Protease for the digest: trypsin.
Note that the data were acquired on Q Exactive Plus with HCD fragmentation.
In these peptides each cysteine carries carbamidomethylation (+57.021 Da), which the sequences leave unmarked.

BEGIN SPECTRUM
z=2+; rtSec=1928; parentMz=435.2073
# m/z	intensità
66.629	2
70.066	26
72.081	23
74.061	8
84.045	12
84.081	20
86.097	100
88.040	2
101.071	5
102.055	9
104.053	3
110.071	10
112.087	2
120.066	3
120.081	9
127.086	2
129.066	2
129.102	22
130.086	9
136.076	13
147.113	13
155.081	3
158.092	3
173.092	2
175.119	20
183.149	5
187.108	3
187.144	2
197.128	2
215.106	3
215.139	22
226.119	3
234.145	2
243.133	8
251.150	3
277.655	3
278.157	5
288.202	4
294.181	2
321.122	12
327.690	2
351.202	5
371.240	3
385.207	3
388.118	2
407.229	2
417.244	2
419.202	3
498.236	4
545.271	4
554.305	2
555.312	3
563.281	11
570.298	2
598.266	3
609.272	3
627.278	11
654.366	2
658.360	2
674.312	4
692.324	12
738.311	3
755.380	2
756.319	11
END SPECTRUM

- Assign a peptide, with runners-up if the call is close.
    LEEM[Oxidation]GFK, near certain, 98%

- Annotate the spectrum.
  84.045 is immonium E-H2O, 84.081 is immonium K-NH3, 86.097 is immonium L/I, 102.055 is immonium E, 104.053 is immonium M, 120.081 is immonium F, 129.102 is y1-H2O+, 130.086 is y1-NH3+, 147.113 is y1+, 215.139 is a2+, 243.133 is b2+, 294.181 is y2+, 351.202 is y3+, 498.236 is y4+, 563.281 is y5-CH4SO+, 609.272 is y5-H2O+, 627.278 is y5+, 692.324 is y6-CH4SO+, 738.311 is y6-H2O+, 756.319 is y6+

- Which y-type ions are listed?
  y1, y2, y3, y4, y5 and y6.

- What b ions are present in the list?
  b2.